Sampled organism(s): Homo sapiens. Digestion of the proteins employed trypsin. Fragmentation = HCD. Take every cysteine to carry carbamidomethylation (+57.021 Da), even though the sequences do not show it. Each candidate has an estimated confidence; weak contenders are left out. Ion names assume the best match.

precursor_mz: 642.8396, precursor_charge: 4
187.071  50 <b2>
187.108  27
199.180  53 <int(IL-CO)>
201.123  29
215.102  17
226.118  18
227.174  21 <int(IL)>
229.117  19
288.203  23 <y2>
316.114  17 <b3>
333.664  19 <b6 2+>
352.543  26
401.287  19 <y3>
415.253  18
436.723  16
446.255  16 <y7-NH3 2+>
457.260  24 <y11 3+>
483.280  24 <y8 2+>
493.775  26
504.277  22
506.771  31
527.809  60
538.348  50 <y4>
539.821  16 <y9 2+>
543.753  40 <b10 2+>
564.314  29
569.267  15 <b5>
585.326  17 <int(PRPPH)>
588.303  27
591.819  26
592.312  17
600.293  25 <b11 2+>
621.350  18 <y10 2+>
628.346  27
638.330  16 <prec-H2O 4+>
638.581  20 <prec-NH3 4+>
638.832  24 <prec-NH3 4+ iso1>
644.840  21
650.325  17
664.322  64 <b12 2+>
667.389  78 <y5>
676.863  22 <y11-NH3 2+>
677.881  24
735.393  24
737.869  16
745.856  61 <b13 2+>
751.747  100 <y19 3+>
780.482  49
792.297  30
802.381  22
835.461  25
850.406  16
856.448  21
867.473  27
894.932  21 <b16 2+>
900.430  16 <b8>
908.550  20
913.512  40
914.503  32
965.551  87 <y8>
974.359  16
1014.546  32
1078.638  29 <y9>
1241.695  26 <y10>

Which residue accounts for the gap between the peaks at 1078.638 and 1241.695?
A residue mass of 163.063, that of tyrosine (Y), matches the observed gap of 163.057.

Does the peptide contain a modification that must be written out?
Yes, this peptide has deamidation on Q18.

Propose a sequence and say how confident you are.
{"DAEPRPPHGELQYLGQIQ[Deamidated]HILR": "high"}

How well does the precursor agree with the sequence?
m/z calculated: 642.8384. Resulting error: +1.9 ppm.